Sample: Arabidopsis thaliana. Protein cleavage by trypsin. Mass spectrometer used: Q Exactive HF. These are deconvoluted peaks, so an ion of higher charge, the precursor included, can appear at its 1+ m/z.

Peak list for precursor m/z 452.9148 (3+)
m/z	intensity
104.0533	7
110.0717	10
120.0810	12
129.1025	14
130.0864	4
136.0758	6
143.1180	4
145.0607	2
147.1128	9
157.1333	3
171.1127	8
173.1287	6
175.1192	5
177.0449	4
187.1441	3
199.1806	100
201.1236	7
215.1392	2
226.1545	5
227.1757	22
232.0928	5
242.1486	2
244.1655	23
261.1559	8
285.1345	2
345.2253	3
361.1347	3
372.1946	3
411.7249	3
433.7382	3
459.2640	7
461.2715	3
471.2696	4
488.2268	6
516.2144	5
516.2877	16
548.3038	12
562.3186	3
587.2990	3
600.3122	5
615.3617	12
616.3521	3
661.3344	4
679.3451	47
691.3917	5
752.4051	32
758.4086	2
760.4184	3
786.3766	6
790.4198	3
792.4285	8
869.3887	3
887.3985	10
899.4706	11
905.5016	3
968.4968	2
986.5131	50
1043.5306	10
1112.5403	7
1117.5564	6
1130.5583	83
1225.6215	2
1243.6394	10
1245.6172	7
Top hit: LISGSFHVGTNPK, probability 99%
Mods: none
Calculated mass: 1355.7197 Da
Mass error: +2.1 ppm
Share of listed intensity explained: 67%
Residues the ladder does not order: H7-V8, T10-N11
Ion assignments: 110.0717 -> imm(H); 120.0810 -> imm(F); 129.1025 -> y(1)-H2O; 130.0864 -> y(1)-NH3; 145.0607 -> int SG; 147.1128 -> y(1); 173.1287 -> int IS-CO; 199.1806 -> a(2); 201.1236 -> int IS; 226.1545 -> y(2)-H2O; 227.1757 -> b(2); 232.0928 -> int SGS; 244.1655 -> y(2); 285.1345 -> int FH; 459.2640 -> y(4); 516.2877 -> y(5); 752.4051 -> y(7); 899.4706 -> y(8); 968.4968 -> y(9)-H2O; 986.5131 -> y(9); 1043.5306 -> y(10); 1112.5403 -> y(11)-H2O; 1130.5583 -> y(11); 1225.6215 -> y(12)-H2O; 1243.6394 -> y(12)